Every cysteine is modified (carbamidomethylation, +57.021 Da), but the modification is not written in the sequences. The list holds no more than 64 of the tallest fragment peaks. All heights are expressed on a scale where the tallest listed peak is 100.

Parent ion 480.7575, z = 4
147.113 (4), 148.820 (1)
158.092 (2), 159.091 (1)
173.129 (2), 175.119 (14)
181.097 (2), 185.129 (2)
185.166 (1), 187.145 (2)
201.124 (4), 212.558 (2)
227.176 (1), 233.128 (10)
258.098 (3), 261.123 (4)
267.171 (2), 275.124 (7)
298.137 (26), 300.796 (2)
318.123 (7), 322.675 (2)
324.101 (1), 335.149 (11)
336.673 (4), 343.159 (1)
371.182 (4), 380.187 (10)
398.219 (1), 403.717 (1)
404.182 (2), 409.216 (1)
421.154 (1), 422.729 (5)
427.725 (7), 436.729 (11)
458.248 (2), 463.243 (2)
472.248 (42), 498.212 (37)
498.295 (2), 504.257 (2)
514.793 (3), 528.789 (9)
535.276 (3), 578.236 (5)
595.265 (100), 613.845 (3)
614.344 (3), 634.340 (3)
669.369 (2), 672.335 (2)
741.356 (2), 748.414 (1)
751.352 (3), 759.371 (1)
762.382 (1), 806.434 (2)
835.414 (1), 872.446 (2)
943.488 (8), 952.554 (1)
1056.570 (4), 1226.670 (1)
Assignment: HHFLHSLALLGVPYCR 0.99
Mods: only the fixed ones
Chemical formula: C89H134N26O20S
Precursor error: +1.1 ppm
Intensity explained: 88%
Measured neutral mass: 1919.001 Da
Order not shown by the fragments: F3-L4
Explained peaks:
- y1-17, 158.092
- internal SL-28, 173.129
- y1, 175.119
- internal LA, 185.129
- internal SL, 201.124
- internal LL, 227.176
- internal PY-28, 233.128
- internal PY, 261.123
- b2, 275.124
- y4(2+), 298.137
- y2-17, 318.123
- internal YC, 324.101
- y2, 335.149
- b5(2+), 336.673
- b6-18(2+), 371.182
- b6(2+), 380.187
- internal HFL, 398.219
- b3-18, 404.182
- internal HSLA, 409.216
- internal PYC, 421.154
- b7-18(2+), 427.725
- b7(2+), 436.729
- b8-18(2+), 463.243
- b8(2+), 472.248
- y3, 498.212
- b9(2+), 528.789
- b4, 535.276
- y4-17, 578.236
- y4, 595.265
- b11(2+), 613.845
- b11(2+)+i, 614.344
- b5, 672.335
- b6-18, 741.356
- y6, 751.352
- b6, 759.371
- b7, 872.446
- b8, 943.488
- b9, 1056.570
- b11, 1226.670

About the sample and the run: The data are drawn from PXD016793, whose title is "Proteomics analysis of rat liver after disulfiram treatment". Material from Rattus norvegicus was analysed. Recorded for this sample: strain: Sprague-Dawley; material: liver; treatment: none (standard diet alone); dose: 0 mg/kg body weight; medium: standard diet; time: 12 weeks. Protein digestion was performed with trypsin. Acquisition: HCD on Q Exactive.